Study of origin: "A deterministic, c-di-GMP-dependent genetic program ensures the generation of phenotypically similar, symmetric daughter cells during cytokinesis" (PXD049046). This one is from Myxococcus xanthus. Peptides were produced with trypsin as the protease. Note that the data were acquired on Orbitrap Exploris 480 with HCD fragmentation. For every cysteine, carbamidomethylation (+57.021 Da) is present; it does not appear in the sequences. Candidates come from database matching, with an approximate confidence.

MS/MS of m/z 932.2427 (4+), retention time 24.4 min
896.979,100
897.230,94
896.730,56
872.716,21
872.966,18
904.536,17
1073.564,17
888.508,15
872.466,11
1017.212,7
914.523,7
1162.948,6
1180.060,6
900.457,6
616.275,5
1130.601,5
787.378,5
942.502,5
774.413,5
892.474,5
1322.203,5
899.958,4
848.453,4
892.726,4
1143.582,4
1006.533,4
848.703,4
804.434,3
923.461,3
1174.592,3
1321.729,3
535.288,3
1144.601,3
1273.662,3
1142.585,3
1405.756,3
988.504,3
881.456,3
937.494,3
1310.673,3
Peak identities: y10 at 1174.59; y11 +V at 1273.66; y19++ at 1073.56; y24+++ at 881.46; y26++ +PA at 1405.76; y26+++ at 937.49; y29+++ +PAA at 1017.21; y33+++ at 1130.60; y34+++ +P at 1162.95; y34++++ at 872.47; y35++++ +P at 896.73; b9 at 774.41; y34++++ 13C at 872.72; y34++++ 13C2 at 872.97; y35++++ 13C at 896.98; y35++++ 13C2 at 897.23
Call: AAPPPAATPAAPAPAAEKPVEKPGHQVTSPFVGTFYR
Assignment confidence: 25%
Measured neutral mass: 3724.942 Da